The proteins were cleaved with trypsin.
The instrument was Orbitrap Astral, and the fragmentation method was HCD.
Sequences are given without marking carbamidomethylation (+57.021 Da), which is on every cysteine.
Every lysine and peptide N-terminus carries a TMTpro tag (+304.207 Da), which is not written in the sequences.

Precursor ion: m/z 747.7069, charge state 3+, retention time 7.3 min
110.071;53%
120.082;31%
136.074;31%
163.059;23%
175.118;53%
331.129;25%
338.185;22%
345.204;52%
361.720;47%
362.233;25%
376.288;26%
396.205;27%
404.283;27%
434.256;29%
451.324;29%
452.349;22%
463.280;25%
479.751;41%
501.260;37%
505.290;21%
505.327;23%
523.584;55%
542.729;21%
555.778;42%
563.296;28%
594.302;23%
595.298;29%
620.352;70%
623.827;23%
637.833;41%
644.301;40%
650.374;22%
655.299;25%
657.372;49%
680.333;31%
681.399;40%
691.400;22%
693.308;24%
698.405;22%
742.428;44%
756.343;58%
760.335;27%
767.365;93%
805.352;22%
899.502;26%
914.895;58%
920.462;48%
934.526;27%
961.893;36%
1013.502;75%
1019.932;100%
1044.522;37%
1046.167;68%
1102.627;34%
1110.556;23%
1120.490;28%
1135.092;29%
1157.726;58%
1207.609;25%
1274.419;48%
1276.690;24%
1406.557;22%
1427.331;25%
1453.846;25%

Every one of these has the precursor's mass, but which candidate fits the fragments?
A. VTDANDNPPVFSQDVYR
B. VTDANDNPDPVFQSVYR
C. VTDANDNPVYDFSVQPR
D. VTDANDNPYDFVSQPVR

A, i.e. VTDANDNPPVFSQDVYR. Matched b and y ions per candidate: 13 for A, 10 for B, 9 for C and 9 for D.

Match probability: 99%
Marked peaks: 120.08: immonium F, 136.07: immonium Y, 175.12: y1, 338.19: y2, 376.29: a1, 404.28: b1, 505.33: b2, 555.78: y9^2, 595.30: y10-18^2, 620.35: b3, 680.33: y5, 691.40: b4, 767.37: y6, 920.46: b6, 1013.50: y8, 1110.56: y9, 1207.61: y10